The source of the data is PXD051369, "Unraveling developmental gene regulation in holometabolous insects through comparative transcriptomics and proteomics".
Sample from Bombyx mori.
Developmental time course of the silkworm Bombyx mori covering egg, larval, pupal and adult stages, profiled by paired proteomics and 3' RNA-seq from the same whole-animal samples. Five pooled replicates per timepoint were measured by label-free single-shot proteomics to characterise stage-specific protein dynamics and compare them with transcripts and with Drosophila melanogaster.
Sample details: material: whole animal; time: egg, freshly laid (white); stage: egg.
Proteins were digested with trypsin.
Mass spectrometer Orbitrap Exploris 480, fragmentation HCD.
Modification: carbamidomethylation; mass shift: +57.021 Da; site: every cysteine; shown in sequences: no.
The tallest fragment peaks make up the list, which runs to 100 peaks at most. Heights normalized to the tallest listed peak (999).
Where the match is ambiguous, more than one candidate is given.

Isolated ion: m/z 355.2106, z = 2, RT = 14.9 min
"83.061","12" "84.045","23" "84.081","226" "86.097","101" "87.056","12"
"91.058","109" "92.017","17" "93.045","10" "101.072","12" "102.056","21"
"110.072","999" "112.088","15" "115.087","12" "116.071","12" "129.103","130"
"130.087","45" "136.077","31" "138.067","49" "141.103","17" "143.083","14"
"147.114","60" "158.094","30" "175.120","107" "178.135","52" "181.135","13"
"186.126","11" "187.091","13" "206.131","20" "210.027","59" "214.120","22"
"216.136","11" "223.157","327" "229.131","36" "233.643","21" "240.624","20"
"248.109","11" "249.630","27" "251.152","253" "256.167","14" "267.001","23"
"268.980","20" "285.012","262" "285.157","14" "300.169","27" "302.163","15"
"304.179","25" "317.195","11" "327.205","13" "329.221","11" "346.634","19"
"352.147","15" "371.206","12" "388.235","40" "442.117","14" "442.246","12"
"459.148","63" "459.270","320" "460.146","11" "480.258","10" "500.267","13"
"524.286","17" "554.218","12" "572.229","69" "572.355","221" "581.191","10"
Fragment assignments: 110.072 [H immonium], 223.157 [a2], 459.270 [y5], 251.152 [b2], 572.355 [y6], 175.120 [y1], 86.097 [L/I immonium], 388.235 [y4], 229.131 [y2-17], 158.094 [y1-17], 300.169 [y3-17], 304.179 [b3-18], 214.120 [int. AAA], 112.088 [R-17 immonium], 285.157 [int. AAAA], 256.167 [int. LAA], 143.083 [int. AA], 327.205 [int. LAAA], 371.206 [y4-17], 115.087 [int. AA-28], 442.246 [y5-17], 317.195 [y3]
Peptide: HLAAAAR
Certainty: 99%
Also possible: n/a
Mods: none | Mass error: +5.0 ppm | Intensity explained: 62% | Bond coverage: 5 of 6 | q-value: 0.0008 | Order taken from the database: none